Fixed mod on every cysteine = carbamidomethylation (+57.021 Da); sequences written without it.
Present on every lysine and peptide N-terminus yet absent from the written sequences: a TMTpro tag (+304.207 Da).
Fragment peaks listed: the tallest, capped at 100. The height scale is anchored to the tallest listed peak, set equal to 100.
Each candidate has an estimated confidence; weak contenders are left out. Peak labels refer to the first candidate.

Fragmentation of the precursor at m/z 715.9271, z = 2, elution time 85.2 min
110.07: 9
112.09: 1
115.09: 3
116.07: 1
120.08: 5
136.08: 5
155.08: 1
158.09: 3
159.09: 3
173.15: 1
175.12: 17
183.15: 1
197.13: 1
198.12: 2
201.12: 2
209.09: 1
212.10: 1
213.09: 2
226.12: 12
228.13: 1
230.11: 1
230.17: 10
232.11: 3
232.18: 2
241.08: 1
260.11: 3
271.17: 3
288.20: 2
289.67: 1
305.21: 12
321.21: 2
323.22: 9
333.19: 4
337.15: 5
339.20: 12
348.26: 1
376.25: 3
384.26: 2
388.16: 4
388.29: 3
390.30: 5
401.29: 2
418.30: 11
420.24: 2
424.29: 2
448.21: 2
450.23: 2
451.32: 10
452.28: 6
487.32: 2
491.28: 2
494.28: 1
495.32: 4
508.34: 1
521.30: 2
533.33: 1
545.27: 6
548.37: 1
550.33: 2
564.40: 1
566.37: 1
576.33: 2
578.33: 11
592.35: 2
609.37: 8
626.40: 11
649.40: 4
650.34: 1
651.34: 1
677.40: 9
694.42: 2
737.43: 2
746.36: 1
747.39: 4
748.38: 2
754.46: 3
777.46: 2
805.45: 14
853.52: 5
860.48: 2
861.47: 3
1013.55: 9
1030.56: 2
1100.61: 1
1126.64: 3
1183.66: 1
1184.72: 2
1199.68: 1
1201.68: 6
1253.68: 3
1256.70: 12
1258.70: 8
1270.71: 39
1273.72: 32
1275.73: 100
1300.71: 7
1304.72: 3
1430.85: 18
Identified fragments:
ion	m/z
imm. R-NH3	112.09
y1-NH3	158.09
y1	175.12
y2-NH3	271.17
y2	288.20
intact tag	305.21
internal PQL	339.20
y3-NH3	384.26
internal CVQ	388.16
a1	390.30
y3	401.29
b1	418.30
internal PQLL	452.28
a2	550.33
b2	578.33
y5-NH3	609.37
y5	626.40
a3	649.40
b3	677.40
y6-NH3	737.43
y6	754.46
a4	777.46
b4	805.45
y7	853.52
y8	1013.55
b6	1030.56
prec	1430.85
Candidate: LCVQPQLLR (0.99)
PTMs: only the fixed ones; Calculated mass: 1429.8400 Da; Precursor mass error: -0.2 ppm; Share of listed intensity explained: 32%; Bond coverage: 7 of 8; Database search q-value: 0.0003; Protein: Protein MON2 homolog (Mon2, Q80TL7); Residues: 361-369; Species: Mus musculus; Observed mass: 1429.840 Da

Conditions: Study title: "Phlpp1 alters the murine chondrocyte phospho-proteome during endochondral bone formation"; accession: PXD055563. The biological source of the sample is Mus musculus. Experimental condition: material: chondrocytes; extract: total protein (unenriched); fraction: 01. The protease used was trypsin. Spectra were acquired on Orbitrap Fusion Lumos.